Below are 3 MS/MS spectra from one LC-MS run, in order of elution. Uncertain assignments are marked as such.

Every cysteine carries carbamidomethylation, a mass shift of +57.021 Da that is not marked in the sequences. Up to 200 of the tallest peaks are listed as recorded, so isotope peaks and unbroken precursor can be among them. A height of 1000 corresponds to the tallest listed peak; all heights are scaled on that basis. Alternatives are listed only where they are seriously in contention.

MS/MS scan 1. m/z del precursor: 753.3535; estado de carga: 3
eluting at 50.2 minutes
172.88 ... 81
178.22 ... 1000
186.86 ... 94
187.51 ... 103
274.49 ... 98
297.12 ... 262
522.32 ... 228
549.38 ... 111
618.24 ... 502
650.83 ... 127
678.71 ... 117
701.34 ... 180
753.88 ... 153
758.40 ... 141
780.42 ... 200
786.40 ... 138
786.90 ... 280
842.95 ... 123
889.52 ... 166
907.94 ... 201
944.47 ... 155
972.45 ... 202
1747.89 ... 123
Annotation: y_4 522.32, y_7 +GNS 780.42, y_10^2 +K[GG]DY 650.83, y_11^2 +T 701.34, y_13^2 +GL 786.40, y_15^2 +DQ 907.94, y_16^2 +E 972.45, b_3-H2O 297.12
Proposed sequence: EGQEDQGLTK[GG]DYGNSPLHR, probability 90%
PTMs: a diglycine remnant of ubiquitin on K10
Precursor mass error: +1.2 ppm
Organism: Homo sapiens
Order not fixed by the main ion series: E1-Q3, D5-Q6, G7-L8, K10-Y12, G13-S15, P16-R19

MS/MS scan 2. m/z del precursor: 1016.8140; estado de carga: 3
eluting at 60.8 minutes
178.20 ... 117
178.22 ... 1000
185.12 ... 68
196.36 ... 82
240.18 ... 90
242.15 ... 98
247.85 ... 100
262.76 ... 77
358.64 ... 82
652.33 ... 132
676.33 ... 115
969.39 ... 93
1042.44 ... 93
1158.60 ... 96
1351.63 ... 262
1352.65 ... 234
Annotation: y_6 652.33, y_13 1351.63, y_13^2 676.33, b_2 +IQ 242.15, y_13+i 1352.65
Proposed sequence: IQVSSEK[GG]EAAPDAGAEPITADSDPAYSSK, probability 60%

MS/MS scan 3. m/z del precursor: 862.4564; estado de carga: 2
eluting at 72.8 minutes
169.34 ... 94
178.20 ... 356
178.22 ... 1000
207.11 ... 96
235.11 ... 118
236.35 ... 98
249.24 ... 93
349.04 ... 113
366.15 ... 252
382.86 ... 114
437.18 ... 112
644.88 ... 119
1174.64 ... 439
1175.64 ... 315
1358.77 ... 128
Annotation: y_9 1174.64, y_11 +AL 1358.77, b_2 +SF 235.11, b_3 +M 366.15, b_4 +A 437.18, a_2 207.11, y_9+i 1175.64
Proposed sequence: SFMALSQDIQK[GG]TIK, probability 85%
PTMs: a diglycine remnant of ubiquitin on K11
Precursor mass error: +0.5 ppm
Organism: Homo sapiens
Order not fixed by the main ion series: S1-F2, S6-K14

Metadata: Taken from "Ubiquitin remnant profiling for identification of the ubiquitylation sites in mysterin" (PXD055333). The sample analysed here came from Homo sapiens. Sample conditions: strain: HEK293T; material: cells; extract: K-ε-GG ubiquitin remnant peptide enrichment. Digest: trypsin. Spectra were recorded on Orbitrap Fusion Lumos using HCD fragmentation.